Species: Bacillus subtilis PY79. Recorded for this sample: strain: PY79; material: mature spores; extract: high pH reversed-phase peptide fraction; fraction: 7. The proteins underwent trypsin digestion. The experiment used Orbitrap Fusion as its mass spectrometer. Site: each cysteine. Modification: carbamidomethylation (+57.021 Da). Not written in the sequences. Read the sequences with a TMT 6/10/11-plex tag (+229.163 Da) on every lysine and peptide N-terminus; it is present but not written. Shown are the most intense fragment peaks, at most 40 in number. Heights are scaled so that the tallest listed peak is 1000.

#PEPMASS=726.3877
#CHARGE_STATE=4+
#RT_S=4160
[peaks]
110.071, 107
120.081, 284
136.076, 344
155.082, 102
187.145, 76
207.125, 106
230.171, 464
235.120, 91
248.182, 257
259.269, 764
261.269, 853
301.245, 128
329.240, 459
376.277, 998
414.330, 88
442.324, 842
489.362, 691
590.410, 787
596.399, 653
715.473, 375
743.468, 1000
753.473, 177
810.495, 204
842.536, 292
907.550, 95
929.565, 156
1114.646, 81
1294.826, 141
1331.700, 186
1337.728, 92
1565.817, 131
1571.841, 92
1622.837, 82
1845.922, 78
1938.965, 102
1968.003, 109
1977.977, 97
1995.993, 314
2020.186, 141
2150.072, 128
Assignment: VIPGFVSQGGCPHGTGTGGPGYTIK (confidence 99%)
Calculated monoisotopic mass: 2901.5213 Da | Bonds covered: 18 of 24 | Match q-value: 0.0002 | From protein: Peptidyl-prolyl cis-trans isomerase B (ppiB, P35137) | Location: 47-71
Peak annotations: 110.07 [Imm-H]; 120.08 [Imm-F]; 136.08 [Imm-Y]; 155.08 [internal PG]; 207.13 [internal PH-CO]; 230.17 [cleaved tag]; 235.12 [internal PH]; 301.25 [a1]; 329.24 [b1]; 376.28 [y1]; 414.33 [a2]; 442.32 [b2]; 489.36 [y2]; 590.41 [y3]; 596.40 [b4]; 715.47 [a5]; 743.47 [b5]; 753.47 [y4]; 810.50 [y5]; 842.54 [b6]; 907.55 [y6]; 929.57 [b7]; 1114.65 [b9]; 1331.70 [b11]; 1337.73 [y12]; 1565.82 [b13]; 1571.84 [y14]; 1622.84 [b14]; 1845.92 [y17]; 1938.97 [b18]; 1968.00 [a19]; 1977.98 [b19-H2O]; 1995.99 [b19]; 2150.07 [b21]